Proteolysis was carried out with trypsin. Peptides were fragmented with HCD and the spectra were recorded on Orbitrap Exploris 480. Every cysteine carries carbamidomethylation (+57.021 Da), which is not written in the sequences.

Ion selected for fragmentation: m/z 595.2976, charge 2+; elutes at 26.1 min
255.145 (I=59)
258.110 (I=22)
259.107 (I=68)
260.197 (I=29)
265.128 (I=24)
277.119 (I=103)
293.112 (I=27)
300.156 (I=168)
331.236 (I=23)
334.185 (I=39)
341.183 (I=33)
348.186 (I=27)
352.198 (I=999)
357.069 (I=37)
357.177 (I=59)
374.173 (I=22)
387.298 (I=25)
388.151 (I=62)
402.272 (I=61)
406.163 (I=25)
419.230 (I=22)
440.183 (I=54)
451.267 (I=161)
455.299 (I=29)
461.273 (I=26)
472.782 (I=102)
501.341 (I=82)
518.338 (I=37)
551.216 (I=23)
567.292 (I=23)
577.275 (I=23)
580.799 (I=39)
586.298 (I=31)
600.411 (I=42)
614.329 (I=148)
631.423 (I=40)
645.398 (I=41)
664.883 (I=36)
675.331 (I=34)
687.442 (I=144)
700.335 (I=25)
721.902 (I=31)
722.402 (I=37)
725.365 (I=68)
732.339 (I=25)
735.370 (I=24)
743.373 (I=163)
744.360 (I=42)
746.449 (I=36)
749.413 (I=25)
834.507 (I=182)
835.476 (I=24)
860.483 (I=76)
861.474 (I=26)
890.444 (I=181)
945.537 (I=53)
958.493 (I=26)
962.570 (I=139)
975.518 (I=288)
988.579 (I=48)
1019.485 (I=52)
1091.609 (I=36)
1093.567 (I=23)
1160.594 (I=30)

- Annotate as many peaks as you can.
  m/z 255.145: y2 +VH
m/z 352.198: y3 +P
m/z 451.267: y4 +V
m/z 614.329: y5 +Y
m/z 743.373: y6 +E
m/z 890.444: y7 +F
m/z 1019.485: y8 +E
m/z 300.156: b3 +GLE
m/z 334.185: y3-H2O
m/z 725.365: y6-H2O
m/z 586.298: precursor-H2O^2+
m/z 259.107: internal EF-H2O
m/z 277.119: internal EF
m/z 293.112: internal EY
m/z 388.151: internal EFE-H2O
m/z 406.163: internal EFE
m/z 440.183: internal FEY

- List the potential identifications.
  GLEFEYVPVH
Assignment confidence: 0.99